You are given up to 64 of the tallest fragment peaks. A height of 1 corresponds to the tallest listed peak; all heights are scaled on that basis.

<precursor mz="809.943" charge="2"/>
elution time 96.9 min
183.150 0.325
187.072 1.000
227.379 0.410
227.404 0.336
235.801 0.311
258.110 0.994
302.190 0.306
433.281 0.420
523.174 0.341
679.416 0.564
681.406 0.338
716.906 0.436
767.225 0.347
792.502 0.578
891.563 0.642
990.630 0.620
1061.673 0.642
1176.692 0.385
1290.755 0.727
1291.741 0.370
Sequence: DAAANDAVVLFVGTKK - high, 99%
PTMs: none
Molecular formula: C72H119N19O23
Intensity explained: 73%
Cleavages seen: 10 of 15
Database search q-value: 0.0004
Protein: Small ribosomal subunit protein uS2 (rpsB, Q04HW3)
Organism: Streptococcus pneumoniae
Order not shown by the fragments: D1-A2, F11-V12, G13-K16
Annotated peaks: 433.281 [y4+] | 679.416 [y6+] | 792.502 [y7+] | 891.563 [y8+] | 990.630 [y9+] | 1061.673 [y10+] | 1176.692 [y11+] | 1290.755 [y12+] | 681.406 [y13++] | 716.906 [y14++] | 187.072 [b2+] | 258.110 [b3+]

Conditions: The specimen is from Streptococcus pneumoniae D39. Sample details: strain: D39; material: cell lysate; medium: C+Y medium; time: exponential phase (OD600 0.2); extract: GFP-Trap pull-down. The enzyme used for digestion was trypsin. The instrument used was Orbitrap Exploris 480.